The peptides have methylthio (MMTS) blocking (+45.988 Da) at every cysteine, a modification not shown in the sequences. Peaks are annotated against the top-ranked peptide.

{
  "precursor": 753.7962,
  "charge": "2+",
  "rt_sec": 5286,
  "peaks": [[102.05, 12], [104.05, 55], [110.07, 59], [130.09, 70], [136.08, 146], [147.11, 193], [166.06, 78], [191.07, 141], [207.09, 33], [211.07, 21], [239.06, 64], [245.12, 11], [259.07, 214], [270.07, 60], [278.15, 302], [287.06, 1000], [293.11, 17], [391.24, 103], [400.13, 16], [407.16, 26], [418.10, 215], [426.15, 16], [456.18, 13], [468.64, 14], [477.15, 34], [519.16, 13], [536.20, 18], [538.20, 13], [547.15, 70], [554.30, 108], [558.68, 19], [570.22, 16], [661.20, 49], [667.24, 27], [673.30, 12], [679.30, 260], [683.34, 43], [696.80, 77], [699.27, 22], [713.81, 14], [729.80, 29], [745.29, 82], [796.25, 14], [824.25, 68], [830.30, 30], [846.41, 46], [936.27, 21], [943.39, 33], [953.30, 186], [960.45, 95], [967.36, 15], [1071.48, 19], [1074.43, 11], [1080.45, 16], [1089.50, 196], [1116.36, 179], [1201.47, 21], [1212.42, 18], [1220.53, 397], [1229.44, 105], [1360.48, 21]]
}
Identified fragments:
b2 287.06
y9 1220.53
y2 278.15
y10 2+ 679.30
b3 418.10
a2 259.07
y8 1089.50
y1 147.11
b7 953.30
b8 1116.36
Y immonium 136.08
y4 554.30
b9 1229.44
y3 391.24
y7 960.45
precursor-NH3 2+ 745.29
y1-NH3 130.09
b4 547.15
b6 824.25
H immonium 110.07
M immonium 104.05
y6 846.41
y5 683.34
b7 2+ 477.15
b7-NH3 936.27
b10 1360.48
b8 2+ 558.68
y8-H2O 1071.48
b9-NH3 1212.42
int ENYE 536.20
int YE 293.11
int NYEY 570.22
b7-NH3 2+ 468.64
int MENY 538.20
E immonium 102.05
ID: CHMENYEYLMK 99%
Modifications: only the fixed ones; Molecular formula: C64H95N15O19S4; Precursor error: -2.2 ppm; Bond coverage: 10 of 10; Protein match: ShKT domain-containing protein (HPBE_LOCUS3711, A0A183FC18); Protein positions: 42-52; Taxon: Heligmosomoides polygyrus; Termini: one end was not made by the enzyme

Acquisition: The sample material stems from Heligmosomoides polygyrus bakeri. Conditions of this sample: material: excretory-secretory products; time: L4 stage (6 days post infection). Digestion of the proteins employed trypsin. Note that the instrument was LTQ Orbitrap Elite.